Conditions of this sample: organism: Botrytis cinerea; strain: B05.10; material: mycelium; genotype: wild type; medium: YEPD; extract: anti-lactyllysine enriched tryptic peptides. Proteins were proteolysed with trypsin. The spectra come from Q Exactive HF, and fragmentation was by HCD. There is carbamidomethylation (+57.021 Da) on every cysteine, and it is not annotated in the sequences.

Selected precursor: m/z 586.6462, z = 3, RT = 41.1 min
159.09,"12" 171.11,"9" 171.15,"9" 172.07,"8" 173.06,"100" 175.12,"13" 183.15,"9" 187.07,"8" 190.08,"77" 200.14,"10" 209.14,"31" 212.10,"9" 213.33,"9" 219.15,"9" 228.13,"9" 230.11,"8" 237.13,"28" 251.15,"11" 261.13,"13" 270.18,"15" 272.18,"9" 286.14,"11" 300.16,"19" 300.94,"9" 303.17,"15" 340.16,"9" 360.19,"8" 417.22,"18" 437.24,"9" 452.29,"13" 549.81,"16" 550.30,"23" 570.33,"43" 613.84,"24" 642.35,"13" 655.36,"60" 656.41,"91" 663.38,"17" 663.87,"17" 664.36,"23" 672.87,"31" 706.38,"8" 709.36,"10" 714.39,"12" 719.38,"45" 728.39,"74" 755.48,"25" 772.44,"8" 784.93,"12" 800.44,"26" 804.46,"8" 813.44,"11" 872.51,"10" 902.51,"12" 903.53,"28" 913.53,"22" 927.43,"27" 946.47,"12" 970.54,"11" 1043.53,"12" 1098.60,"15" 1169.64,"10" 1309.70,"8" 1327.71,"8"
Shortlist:
1) GEILHLHIGQAGTQLGN (confidence 99%)
Modified residues: none
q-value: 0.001
Specificity: one end was not made by the enzyme
Fragment annotation:
ion	m/z
y_2-NH3	173.06
y_2	190.08
b_14++	728.39
b_13-H2O++	655.36
b_14-H2O++	719.38
b_7	800.44
b_12++	613.84
b_5	550.30
b_13++	664.36
b_8	913.53
b_3	300.16
b_6	663.38
b_10++	549.81
y_3	303.17
b_10	1098.60
b_15++	784.93
int LH	251.15
y_3-NH3	286.14
b_16++	813.44
b_9	970.54
b_11	1169.64
int IG	171.11
int TQ-H2O	212.10
b_13-H2O	1309.70
y_2-H2O	172.07
int TQ	230.11
a_7	772.44
b_2	187.07
b_13	1327.71